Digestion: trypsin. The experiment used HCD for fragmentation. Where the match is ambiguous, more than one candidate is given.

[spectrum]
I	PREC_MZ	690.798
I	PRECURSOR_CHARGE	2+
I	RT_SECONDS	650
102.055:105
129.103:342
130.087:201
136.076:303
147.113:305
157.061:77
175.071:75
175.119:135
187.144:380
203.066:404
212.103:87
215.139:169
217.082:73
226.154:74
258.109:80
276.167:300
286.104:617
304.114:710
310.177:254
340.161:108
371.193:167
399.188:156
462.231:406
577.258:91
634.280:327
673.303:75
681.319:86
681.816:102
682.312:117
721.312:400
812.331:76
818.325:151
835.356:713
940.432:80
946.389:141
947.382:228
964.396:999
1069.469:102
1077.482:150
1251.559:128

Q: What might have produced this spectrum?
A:
#1 SDTIENSGDGETR [very strong, 99%]

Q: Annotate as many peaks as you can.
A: y9 (964.396), y8 (835.356), b3 (304.114), b3-H2O (286.104), y4 (462.231), b2 (203.066), y7 (721.312), internal-TI-CO (187.144), y6 (634.280), y2 (276.167), internal-TI (215.139), b4-H2O (399.188), y8-NH3 (818.325), y10 (1077.482), y9-H2O (946.389), y1 (175.119), imm. E (102.055), y5 (577.258), a2 (175.071), internal-DT (217.082)

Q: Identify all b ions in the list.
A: b2 and b3.

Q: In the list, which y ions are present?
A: y1, y2, y4, y5, y6, y7, y8, y9 and y10.